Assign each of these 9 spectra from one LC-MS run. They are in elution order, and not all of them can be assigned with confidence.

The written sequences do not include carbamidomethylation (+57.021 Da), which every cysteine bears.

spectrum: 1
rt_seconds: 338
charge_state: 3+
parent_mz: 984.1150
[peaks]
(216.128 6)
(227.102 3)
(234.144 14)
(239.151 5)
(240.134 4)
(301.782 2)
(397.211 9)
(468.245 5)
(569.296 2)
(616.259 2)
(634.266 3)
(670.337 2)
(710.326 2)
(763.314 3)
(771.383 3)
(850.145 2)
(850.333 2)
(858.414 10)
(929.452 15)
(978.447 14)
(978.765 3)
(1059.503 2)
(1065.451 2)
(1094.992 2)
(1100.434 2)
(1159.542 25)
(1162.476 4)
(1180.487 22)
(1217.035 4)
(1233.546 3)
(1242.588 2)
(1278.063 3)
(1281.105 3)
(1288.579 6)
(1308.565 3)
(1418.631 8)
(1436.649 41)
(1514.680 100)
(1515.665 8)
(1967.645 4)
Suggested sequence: no confident match

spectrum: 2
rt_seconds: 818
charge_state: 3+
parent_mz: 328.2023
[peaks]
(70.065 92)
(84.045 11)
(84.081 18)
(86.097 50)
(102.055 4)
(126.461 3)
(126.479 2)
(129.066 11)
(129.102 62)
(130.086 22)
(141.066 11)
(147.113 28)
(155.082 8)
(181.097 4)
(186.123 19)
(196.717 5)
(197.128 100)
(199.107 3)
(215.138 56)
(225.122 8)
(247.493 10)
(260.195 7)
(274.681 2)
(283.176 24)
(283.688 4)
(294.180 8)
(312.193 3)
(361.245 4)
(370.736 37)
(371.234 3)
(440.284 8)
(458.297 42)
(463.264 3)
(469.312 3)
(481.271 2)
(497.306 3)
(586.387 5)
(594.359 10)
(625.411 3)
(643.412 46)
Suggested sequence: LTRFGIFK at M+1
Confidence: less likely
Alternative assignments: VPPVAVATTK, less likely
Another sequence also explains some of the peaks.
Ions assigned, taking the likeliest candidate:
- immonium K-NH3, 84.081
- immonium L/I, 86.097
- y_1-H2O, 129.102
- y_1-NH3, 130.086
- y_1, 147.113
- b_3++, 186.123
- b_2-H2O, 197.128
- b_2, 215.138
- y_2, 294.180

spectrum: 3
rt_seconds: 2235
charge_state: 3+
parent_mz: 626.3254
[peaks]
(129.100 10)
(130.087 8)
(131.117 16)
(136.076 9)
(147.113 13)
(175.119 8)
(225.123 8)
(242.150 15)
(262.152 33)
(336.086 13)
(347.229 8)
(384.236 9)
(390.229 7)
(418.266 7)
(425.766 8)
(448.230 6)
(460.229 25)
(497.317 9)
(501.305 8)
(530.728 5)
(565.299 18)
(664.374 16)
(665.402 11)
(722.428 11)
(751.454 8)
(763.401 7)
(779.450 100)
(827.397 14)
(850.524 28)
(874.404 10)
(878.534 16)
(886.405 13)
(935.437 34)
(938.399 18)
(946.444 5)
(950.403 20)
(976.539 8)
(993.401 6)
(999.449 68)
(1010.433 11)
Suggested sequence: unidentified

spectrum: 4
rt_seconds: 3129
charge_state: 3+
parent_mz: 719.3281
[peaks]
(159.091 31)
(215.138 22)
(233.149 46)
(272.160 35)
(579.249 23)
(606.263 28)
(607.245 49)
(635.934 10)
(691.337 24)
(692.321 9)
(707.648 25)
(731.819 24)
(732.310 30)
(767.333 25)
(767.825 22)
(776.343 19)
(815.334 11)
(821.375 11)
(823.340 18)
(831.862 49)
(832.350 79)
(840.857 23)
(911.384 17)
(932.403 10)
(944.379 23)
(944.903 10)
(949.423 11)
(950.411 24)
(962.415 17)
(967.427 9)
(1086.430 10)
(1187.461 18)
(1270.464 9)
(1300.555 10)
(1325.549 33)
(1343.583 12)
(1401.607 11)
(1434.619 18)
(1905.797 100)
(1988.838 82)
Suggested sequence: no confident match

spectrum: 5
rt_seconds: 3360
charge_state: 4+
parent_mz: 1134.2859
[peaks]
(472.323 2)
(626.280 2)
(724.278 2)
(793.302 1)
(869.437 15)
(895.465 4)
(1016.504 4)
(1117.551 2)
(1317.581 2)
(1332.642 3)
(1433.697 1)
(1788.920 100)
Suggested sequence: unassigned

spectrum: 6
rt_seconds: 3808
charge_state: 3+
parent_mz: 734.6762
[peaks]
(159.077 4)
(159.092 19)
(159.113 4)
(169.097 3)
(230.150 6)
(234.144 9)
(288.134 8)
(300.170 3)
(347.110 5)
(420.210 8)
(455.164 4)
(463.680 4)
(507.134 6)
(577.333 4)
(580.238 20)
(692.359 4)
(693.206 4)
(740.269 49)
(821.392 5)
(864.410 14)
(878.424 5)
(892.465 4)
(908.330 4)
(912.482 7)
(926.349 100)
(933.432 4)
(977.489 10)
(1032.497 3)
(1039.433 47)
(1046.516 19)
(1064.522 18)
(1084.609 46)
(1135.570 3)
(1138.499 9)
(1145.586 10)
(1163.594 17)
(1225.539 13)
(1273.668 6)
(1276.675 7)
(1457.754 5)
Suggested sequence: unknown

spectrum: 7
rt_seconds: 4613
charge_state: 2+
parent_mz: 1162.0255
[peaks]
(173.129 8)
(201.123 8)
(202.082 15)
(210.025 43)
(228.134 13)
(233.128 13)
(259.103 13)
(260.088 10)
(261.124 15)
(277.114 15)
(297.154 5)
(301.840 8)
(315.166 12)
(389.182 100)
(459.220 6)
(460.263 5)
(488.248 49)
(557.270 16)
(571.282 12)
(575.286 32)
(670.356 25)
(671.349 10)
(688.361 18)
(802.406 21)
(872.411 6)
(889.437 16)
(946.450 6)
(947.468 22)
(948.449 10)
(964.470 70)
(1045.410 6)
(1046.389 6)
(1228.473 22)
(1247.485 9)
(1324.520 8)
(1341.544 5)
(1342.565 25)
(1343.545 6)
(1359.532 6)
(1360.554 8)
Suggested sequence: unidentified

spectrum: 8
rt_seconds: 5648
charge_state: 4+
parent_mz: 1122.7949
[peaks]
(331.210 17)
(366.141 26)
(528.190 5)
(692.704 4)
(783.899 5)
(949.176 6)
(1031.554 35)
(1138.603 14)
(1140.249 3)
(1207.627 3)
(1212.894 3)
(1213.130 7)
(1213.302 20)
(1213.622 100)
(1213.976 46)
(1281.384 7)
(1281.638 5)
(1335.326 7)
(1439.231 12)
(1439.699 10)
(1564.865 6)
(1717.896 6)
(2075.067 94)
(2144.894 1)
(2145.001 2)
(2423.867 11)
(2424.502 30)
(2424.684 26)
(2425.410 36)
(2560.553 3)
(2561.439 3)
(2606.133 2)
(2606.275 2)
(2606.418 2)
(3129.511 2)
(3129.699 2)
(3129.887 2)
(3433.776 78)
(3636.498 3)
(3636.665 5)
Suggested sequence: no confident match

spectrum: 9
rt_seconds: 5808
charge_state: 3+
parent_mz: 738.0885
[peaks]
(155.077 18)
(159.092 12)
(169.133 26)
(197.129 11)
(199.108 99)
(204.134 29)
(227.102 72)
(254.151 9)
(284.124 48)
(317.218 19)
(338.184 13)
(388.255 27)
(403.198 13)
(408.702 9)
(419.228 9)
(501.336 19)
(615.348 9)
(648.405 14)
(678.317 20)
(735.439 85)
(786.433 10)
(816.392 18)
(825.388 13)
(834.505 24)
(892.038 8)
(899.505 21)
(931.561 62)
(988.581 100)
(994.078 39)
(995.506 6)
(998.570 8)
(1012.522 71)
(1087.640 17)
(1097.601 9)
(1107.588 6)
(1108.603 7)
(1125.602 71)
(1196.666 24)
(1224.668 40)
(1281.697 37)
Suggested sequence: unidentified

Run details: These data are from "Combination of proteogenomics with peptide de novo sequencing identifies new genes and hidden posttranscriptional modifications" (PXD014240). Biological source: Sordaria macrospora. Experimental condition: strain: R19027 (wild type); genotype: wild type; genome: PRJNA391581; material: mycelium; time: 7 days; medium: BMM liquid medium; method: trypsin digestion, pH 8. Enzyme: trypsin.